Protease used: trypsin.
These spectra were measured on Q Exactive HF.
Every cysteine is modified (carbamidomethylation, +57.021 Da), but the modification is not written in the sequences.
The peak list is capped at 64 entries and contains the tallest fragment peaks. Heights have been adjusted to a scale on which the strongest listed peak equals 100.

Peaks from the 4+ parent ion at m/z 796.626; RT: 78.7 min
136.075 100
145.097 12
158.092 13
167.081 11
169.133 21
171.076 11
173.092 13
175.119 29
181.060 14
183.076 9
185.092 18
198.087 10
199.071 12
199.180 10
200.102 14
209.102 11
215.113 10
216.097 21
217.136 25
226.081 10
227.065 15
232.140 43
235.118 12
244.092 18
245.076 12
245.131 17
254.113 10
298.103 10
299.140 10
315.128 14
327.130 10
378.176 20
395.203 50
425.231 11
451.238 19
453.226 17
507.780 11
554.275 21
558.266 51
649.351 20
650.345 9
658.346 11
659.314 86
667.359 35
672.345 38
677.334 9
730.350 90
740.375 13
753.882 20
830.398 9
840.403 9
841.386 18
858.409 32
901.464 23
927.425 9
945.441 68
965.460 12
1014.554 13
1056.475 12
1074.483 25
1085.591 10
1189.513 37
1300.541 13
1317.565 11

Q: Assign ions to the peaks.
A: 136.075 = imm Y; 145.097 = TA-CO internal; 158.092 = y1-NH3; 173.092 = TA internal; 175.119 = y1; 198.087 = SQ-H2O internal; 200.102 = AQ internal; 209.102 = AH internal; 215.113 = y2-NH3; 216.097 = SQ internal; 217.136 = a2; 227.065 = DE-H2O internal; 232.140 = y2; 235.118 = PH internal; 244.092 = QD internal; 245.076 = DE internal; 245.131 = b2; 315.128 = AQD internal; 378.176 = y3-NH3; 395.203 = y3; 425.231 = a4; 451.238 = b8^2; 453.226 = b4; 507.780 = b9^2; 554.275 = b5; 558.266 = y4; 649.351 = b6-H2O; 659.314 = y5; 667.359 = b6; 672.345 = b13^2; 730.350 = y6; 753.882 = b14^2; 840.403 = y7-H2O; 841.386 = y7-NH3; 858.409 = y7; 901.464 = b8; 927.425 = y8-H2O; 945.441 = y8; 1014.554 = b9; 1056.475 = y9-H2O; 1074.483 = y9; 1085.591 = b10; 1189.513 = y10; 1300.541 = y11-NH3; 1317.565 = y11

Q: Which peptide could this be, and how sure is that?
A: LMAHTLPHIASGNYSTTAQDESQATYYGR (prob. 99%)